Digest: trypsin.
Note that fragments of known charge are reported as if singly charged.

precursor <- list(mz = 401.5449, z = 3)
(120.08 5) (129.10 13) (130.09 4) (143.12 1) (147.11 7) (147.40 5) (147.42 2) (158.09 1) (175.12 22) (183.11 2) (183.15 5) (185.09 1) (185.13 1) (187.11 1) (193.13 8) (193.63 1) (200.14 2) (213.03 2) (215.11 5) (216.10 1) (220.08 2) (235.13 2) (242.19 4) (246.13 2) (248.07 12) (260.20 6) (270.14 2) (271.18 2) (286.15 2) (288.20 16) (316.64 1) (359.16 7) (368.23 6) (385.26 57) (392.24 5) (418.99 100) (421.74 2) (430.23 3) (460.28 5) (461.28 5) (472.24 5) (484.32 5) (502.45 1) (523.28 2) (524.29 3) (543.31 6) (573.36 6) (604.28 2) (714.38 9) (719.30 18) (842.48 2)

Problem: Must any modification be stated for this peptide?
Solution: Yes. Modification(s): carbamidomethylation on C2.

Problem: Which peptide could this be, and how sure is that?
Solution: {"SC[Carbamidomethyl]IKDDVPLR": "firm, 99%"}

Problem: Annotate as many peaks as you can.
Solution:
- 175.12: y(1) +R
- 288.20: y(2) +L
- 385.26: y(3) +P
- 193.13: y(3)^2
- 484.32: y(4) +V
- 714.38: y(6) +DD
- 842.48: y(7) +K
- 421.74: y(7)^2
- 248.07: b(2) +SC[Carbamidomethyl]
- 604.28: b(5) +IKD
- 719.30: b(6) +D
- 158.09: y(1)-NH3
- 271.18: y(2)-NH3
- 368.23: y(3)-NH3
- 220.08: a(2)
- 242.19: internal-IK
- 359.16: internal-KDD
- 472.24: internal-IKDD

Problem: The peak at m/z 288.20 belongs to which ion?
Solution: You are looking at y(2) at m/z 288.20, which corresponds to the last 2 residues (LR), charge 1+.

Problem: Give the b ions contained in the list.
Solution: b2, b5 and b6.